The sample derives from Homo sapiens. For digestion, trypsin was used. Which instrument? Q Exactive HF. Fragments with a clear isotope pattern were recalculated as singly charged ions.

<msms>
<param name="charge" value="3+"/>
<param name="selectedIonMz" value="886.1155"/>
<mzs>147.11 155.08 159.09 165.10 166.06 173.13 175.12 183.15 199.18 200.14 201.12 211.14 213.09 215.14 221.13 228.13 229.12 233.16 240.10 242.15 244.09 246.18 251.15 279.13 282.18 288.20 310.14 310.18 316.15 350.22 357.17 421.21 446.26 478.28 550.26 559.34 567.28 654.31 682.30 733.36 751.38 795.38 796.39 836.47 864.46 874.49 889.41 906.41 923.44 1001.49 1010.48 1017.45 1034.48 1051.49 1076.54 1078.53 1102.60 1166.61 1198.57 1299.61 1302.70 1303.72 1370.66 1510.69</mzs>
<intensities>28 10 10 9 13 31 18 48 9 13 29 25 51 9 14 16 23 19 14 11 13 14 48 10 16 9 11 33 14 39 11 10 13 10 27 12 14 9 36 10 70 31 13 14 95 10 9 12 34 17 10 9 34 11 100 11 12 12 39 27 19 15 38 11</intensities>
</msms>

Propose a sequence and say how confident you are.
IHVQGTDLPDPIATFQQLDQEYK (0.99)

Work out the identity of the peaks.
1076.54 -> b10; 864.46 -> b8; 751.38 -> b7; 213.09 -> int PD; 183.15 -> int LP-CO; 251.15 -> b2; 1198.57 -> y9; 350.22 -> b3; 1370.66 -> y11; 682.30 -> y5; 1034.48 -> y8-NH3; 923.44 -> y7; 310.18 -> y2; 795.38 -> y6; 201.12 -> int DL-CO; 147.11 -> y1; 550.26 -> y4-NH3; 1299.61 -> y10; 211.14 -> int LP; 229.12 -> int DL; 228.13 -> int VQ; 282.18 -> int PIA; 567.28 -> y4; 836.47 -> a8; 200.14 -> int VQ-CO; 244.09 -> int DQ; 906.41 -> y7-NH3; 242.15 -> int QL; 1051.49 -> y8; 310.14 -> int PDP; 733.36 -> b7-H2O; 421.21 -> y3-H2O; 478.28 -> b4

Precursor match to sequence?
The calculated value is m/z 886.1133, and the resulting error is +2.5 ppm.

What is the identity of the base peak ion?
m/z 1076.54 is b10: the first 10 residues (IHVQGTDLPD), charge 1+.